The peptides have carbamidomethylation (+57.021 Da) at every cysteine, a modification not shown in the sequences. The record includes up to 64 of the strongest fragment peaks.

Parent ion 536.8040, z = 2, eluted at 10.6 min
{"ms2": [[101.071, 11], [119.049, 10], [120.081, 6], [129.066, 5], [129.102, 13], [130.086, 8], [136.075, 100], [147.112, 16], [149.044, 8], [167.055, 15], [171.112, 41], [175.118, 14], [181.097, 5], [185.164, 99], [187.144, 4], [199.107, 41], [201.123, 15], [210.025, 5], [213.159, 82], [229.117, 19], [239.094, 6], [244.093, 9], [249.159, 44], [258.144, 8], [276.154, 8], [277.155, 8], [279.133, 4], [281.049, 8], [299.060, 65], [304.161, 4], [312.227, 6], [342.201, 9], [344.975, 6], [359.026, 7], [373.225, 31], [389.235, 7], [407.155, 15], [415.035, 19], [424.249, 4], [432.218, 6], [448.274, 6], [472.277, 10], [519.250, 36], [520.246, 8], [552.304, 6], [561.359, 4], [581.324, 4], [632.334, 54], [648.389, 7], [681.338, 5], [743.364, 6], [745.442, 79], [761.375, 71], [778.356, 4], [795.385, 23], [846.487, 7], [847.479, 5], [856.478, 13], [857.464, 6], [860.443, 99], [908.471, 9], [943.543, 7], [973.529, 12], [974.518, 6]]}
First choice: VLVELSQER, 0.99
Modifications: none
Precursor error: +1.0 ppm
Explained intensity: 40%
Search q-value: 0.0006
Protein match: Presenilin-B (psenB, Q54DE8)
Species: Dictyostelium discoideum
Assignments:
  175.118 y1
  304.161 y2
  432.218 y3
  519.250 y4
  632.334 y5
  761.375 y6
  860.443 y7
  973.529 y8
  213.159 b2
  312.227 b3
  743.364 y6-18
  185.164 a2
  342.201 internal LVE
  101.071 Imm-Q

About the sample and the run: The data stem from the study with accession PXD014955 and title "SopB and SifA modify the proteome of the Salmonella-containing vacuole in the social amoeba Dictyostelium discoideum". The study covers Dictyostelium discoideum and Salmonella enterica subsp. enterica serovar Typhimurium str. 14028S. Sample details: fraction: gel slice 1. Proteolysis: trypsin. Fragmentation by HCD; spectra measured on Q Exactive.